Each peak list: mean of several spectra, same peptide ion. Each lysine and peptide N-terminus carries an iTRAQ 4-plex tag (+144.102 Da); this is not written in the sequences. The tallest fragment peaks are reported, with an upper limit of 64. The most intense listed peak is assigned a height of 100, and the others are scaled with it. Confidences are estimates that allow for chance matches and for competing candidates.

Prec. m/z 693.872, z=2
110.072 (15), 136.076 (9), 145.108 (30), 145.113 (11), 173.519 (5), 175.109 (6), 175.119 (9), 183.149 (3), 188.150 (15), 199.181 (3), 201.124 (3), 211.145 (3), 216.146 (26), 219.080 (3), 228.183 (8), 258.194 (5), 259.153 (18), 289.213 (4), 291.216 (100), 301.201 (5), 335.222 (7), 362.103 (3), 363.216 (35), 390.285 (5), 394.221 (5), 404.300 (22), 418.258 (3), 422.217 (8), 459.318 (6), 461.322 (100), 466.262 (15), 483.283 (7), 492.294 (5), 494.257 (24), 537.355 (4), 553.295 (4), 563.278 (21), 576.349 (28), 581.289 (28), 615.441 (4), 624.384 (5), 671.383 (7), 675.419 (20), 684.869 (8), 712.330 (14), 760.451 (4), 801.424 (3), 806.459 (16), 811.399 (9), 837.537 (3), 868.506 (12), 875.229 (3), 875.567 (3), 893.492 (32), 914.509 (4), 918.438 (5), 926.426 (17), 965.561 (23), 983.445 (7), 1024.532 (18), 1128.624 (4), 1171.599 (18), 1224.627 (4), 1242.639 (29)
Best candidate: AFMSMVDGIK
P(correct): 0.99
Modified residues: only the fixed ones
Calculated monoisotopic mass: 1385.7291 Da
Interpreted peaks:
110.072 15 none
136.076 9 none
145.108 30 tag ion
145.113 11 none
173.519 5 none
175.109 6 none
175.119 9 none
183.149 3 none
188.150 15 a1
199.181 3 none
201.124 3 none
211.145 3 none
216.146 26 b1
219.080 3 MS internal
228.183 8 none
258.194 5 none
259.153 18 none
289.213 4 none
291.216 100 y1
301.201 5 none
335.222 7 a2
362.103 3 none
363.216 35 b2
390.285 5 none
394.221 5 none
404.300 22 y2
418.258 3 none
422.217 8 none
459.318 6 none
461.322 100 y3
466.262 15 a3
483.283 7 none
492.294 5 none
494.257 24 b3
537.355 4 none
553.295 4 a4
563.278 21 b4-H2O
576.349 28 y4
581.289 28 b4
615.441 4 none
624.384 5 none
671.383 7 none
675.419 20 y5
684.869 8 parent-H2O 2+
712.330 14 b5
760.451 4 none
801.424 3 none
806.459 16 y6
811.399 9 b6
837.537 3 none
868.506 12 none
875.229 3 none
875.567 3 none
893.492 32 y7
914.509 4 none
918.438 5 none
926.426 17 b7
965.561 23 none
983.445 7 b8
1024.532 18 y8
1128.624 4 none
1171.599 18 y9
1224.627 4 none
1242.639 29 none

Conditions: Organism: Plasmodium falciparum. These are HCD spectra.